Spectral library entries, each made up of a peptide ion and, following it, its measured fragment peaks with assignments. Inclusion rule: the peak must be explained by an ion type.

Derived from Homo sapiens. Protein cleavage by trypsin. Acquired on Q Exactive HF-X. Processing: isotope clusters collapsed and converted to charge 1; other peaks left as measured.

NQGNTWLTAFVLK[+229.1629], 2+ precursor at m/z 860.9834
101.071=8% imm Q / 120.081=34% imm F / 159.092=21% imm W / 216.098=7% int. NT / 226.082=21% b2-NH3 / 230.170=100% tag ion / 243.109=31% b2 / 273.120=7% int. GNT
283.104=11% b3-NH3 / 300.130=12% b3 / 320.160=10% int. TAF / 376.276=83% y1 / 414.175=9% b4 / 489.360=76% y2 / 588.429=36% y3 / 735.498=40% y4
806.535=38% y5 / 907.583=34% y6 / 908.586=37% y6 isotope / 1020.667=38% y7 / 1206.748=13% y8
Match probability: 0.99

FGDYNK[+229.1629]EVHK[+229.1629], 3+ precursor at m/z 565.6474
110.071=24% imm H / 120.081=67% imm F / 136.076=29% imm Y / 177.102=6% a2 / 205.097=8% b2 / 230.170=73% tag ion / 320.124=24% b3 / 376.275=63% y1
459.312=6% int. K[+229.1629]E-CO / 472.307=11% int. NK[+229.1629] / 487.307=7% int. K[+229.1629]E / 513.335=100% y2 / 601.349=10% int. NK[+229.1629]E / 612.403=20% y3 / 741.445=8% y4 / 1083.528=7% b7
1098.703=12% y5 / 1212.746=10% y6 / 1547.855=6% y9 / 1548.861=8% y9 isotope
Match probability: 0.99

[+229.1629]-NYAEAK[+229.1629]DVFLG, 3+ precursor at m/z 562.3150
102.055=2% imm E / 120.081=20% imm F / 136.076=3% imm Y / 189.123=6% y2 / 230.170=11% tag ion / 233.165=4% int. FL-CO / 261.160=2% int. FL / 344.213=7% b1
473.293=2% int. K[+229.1629]D / 479.282=2% a2 / 507.277=15% b2 / 544.329=6% int. AK[+229.1629]D / 578.314=8% b3 / 673.372=5% int. EAK[+229.1629]D / 707.357=5% b4 / 1107.655=1% a6
1135.651=6% b6 / 1233.662=4% b7-NH3 / 1250.679=100% b7 / 1321.752=6% a8 / 1349.747=18% b8
Match probability: 0.99

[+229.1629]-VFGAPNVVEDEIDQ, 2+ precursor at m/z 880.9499
120.081=12% imm F / 147.076=20% y1 / 230.170=100% tag ion / 245.077=25% y2-NH3 / 262.103=22% y2 / 329.239=18% b1 / 533.329=17% b3 / 576.371=12% a4
604.364=61% b4 / 815.461=71% b6 / 886.534=15% a7 / 914.529=50% b7 / 1013.598=12% b8 / 1257.663=9% b10
Match probability: 0.99

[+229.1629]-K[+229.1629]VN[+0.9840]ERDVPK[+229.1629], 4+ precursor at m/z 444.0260
230.170=32% tag ion / 237.168=5% y2^2 / 376.275=15% y1 / 473.328=29% y2 / 559.432=5% a1 / 587.426=4% b1 / 801.524=34% b3 / 843.523=6% y5
930.567=6% b4 / 972.567=43% y6 / 1173.697=4% a6 / 1184.668=19% b6-NH3 / 1201.694=22% b6 / 1773.086=100% precursor
Match probability: 0.98